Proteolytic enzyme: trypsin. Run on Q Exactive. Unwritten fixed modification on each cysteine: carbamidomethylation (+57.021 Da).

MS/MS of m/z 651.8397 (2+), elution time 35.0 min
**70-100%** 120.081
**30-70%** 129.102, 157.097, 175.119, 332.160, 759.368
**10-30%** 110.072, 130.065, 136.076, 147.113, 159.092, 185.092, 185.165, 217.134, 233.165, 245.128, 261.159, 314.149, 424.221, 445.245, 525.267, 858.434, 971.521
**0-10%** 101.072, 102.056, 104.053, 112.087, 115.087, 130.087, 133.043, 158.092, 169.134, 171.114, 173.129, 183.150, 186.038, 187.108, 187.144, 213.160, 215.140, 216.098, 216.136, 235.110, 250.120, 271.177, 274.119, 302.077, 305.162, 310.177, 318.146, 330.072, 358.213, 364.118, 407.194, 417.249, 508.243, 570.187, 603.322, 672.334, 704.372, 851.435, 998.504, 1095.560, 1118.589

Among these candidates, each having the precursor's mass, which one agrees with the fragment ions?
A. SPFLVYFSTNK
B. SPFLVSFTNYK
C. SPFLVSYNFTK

Candidate B: SPFLVSFTNYK. The counts of b and y ions that match are 9 for A, 12 for B and 9 for C.

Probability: 0.99
Annotation:
- F immonium, 120.081
- y(1)-H2O, 129.102
- y(1)-NH3, 130.087
- Y immonium, 136.076
- y(1), 147.113
- a(2), 157.097
- b(2), 185.092
- LV-CO internal, 185.165
- VS internal, 187.108
- LV internal, 213.160
- TN internal, 216.098
- PF-CO internal, 217.134
- FL-CO internal, 233.165
- SF internal, 235.110
- PF internal, 245.128
- FL internal, 261.159
- y(2), 310.177
- b(3)-H2O, 314.149
- b(3), 332.160
- PFL internal, 358.213
- y(3)-NH3, 407.194
- a(4), 417.249
- y(3), 424.221
- b(4), 445.245
- y(4)-NH3, 508.243
- y(4), 525.267
- y(5), 672.334
- y(6), 759.368
- y(7), 858.434
- y(8), 971.521
- y(9), 1118.589
Probable second peptide in the scan: ITVSKPSFPFFTNLNSR [z=3] - y(1) 175.119, b(2) 215.140, y(5) 603.322, y(6) 704.372, y(7) 851.435, y(8) 998.504, y(9) 1095.560